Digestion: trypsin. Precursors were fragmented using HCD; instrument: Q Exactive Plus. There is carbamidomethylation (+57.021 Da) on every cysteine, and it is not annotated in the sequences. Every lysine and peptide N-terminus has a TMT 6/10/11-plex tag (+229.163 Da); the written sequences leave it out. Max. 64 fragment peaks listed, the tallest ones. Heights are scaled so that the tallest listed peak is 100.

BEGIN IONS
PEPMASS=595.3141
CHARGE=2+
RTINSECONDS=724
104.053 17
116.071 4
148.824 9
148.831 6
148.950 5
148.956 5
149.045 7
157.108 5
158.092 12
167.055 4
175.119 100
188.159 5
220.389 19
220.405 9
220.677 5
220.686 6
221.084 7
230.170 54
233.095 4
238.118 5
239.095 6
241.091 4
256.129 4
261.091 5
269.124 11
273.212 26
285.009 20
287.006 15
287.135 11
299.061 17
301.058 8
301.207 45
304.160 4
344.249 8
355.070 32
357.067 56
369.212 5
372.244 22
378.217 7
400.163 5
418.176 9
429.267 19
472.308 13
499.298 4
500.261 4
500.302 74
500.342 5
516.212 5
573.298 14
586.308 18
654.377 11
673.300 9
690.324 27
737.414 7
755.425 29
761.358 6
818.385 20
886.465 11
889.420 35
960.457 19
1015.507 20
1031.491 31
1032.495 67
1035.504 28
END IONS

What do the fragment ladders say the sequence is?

The precursor m/z of 595.3141 at charge 2+ translates to a neutral mass of 1188.614 Da.

Take water plus a proton (19.018) as the start and read the y series from the C-terminus:
y1 175.119: +156.101 = R
y2 304.160: +129.041 = E
y(n) 690.324: +386.164 = an unresolved gap
y(n) 761.358: +71.034 = A
y(n) 818.385: +57.027 = G
y(n) 889.420: +71.035 = A
Last y ion to whole peptide (MH+): 300.20 = A with the terminal +229.16

Start at 1.007 (a proton) and follow the b series from the N-terminus:
b1 301.207: +300.200 = A with the terminal +229.16
b2 372.244: +71.037 = A
b3 429.267: +57.023 = G
b4 500.302: +71.035 = A
b6 654.377: +154.075 = a mass that would fit G + P
b7 755.425: +101.048 = T
b8 886.465: +131.040 = M
b9 1015.507: +129.042 = E
Subtracting water and the last b ion from MH+: 156.10 = R

Together the steps give AAGA(154.075 Da)TMER, with each open stretch written as its mass.

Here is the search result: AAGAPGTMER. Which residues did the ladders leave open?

PG accounts for the 154.075 gap (calc. 154.074).
Its calculated mass is 1188.612 Da, and the precursor gives 1188.614.

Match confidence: 99%
Interpreted peaks: 175.119 y1 | 304.160 y2 | 690.324 y6 | 761.358 y7 | 818.385 y8 | 889.420 y9 | 301.207 b1 | 372.244 b2 | 429.267 b3 | 500.302 b4 | 654.377 b6 | 755.425 b7 | 886.465 b8 | 1015.507 b9 | 157.108 y1-H2O | 158.092 y1-NH3 | 287.135 y2-NH3 | 418.176 y3-NH3 | 673.300 y6-NH3 | 737.414 b7-H2O | 273.212 a1 | 344.249 a2 | 472.308 a4 | 586.308 parent-H2O++ | 233.095 internal TM | 238.118 internal PGT-H2O | 256.129 internal PGT | 261.091 internal ME | 516.212 internal PGTME | 104.053 immonium M | 230.170 tag ion